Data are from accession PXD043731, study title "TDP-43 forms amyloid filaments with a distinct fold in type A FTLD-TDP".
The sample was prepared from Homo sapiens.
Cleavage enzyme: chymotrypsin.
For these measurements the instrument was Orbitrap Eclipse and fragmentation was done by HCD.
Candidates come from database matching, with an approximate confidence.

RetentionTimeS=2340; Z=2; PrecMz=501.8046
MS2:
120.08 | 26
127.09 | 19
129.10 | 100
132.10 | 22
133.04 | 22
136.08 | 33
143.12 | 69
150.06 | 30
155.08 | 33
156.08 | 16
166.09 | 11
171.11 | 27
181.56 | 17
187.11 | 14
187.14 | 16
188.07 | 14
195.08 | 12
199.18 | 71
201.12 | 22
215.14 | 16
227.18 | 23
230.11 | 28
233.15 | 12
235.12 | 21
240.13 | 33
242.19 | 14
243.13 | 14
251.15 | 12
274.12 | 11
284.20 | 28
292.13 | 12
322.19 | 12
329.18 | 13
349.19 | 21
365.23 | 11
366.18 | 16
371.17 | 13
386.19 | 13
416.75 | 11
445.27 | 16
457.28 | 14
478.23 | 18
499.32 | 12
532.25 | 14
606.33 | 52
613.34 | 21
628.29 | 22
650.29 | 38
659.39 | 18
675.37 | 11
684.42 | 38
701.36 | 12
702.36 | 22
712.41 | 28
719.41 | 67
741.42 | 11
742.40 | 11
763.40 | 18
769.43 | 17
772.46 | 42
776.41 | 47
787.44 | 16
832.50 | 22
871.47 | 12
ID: GLILKEKAM [confident]
Matched intensity: 24% | From protein: Methylcrotonoyl-CoA carboxylase subunit alpha, mitochondrial (MCCC1, Q96RQ3) | Position in protein: 514-522 | Termini: one end was not made by the enzyme
Peak labels: a(2) (143.12), y(1) (150.06), b(2) (171.11), b(3) (284.20), internal EKA (329.18), y(3) (349.19), y(7) 2+ (416.75), y(4) (478.23), internal LKEK (499.32), y(5) (606.33), y(6) (719.41), y(7) (832.50)